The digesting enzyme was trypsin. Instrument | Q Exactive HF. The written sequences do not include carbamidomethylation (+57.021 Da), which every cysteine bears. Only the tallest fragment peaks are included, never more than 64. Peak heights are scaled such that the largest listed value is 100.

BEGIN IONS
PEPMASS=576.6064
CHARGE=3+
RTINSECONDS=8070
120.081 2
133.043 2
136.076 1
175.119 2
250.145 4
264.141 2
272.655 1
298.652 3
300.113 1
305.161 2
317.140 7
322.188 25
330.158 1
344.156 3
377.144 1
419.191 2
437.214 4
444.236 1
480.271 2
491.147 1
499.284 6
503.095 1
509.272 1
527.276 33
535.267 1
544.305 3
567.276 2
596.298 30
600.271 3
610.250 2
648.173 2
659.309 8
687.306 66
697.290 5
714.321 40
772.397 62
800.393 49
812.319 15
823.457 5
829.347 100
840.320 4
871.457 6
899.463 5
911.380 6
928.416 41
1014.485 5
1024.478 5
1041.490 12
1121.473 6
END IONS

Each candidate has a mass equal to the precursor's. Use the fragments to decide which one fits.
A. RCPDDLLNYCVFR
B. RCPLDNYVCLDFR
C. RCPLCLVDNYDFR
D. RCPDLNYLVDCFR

It is C, RCPLCLVDNYDFR. Matching the b and y ions to the spectrum gives 3 for A, 6 for B, 16 for C and 3 for D.

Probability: 99%
Ions assigned:
175.119  y1+
322.188  y2+
437.214  y3+
600.271  y4+
714.321  y5+
829.347  y6+
928.416  y7+
1041.490  y8+
317.140  b2+
527.276  b4+
264.141  b4++
687.306  b5+
344.156  b5++
800.393  b6+
899.463  b7+
1014.485  b8+
305.161  y2-NH3+
697.290  y5-NH3+
812.319  y6-NH3+
911.380  y7-NH3+
1024.478  y8-NH3+
300.113  b2-NH3+
499.284  a4+
659.309  a5+
772.397  a6+
120.081  F immonium
133.043  C(cam) immonium
136.076  Y immonium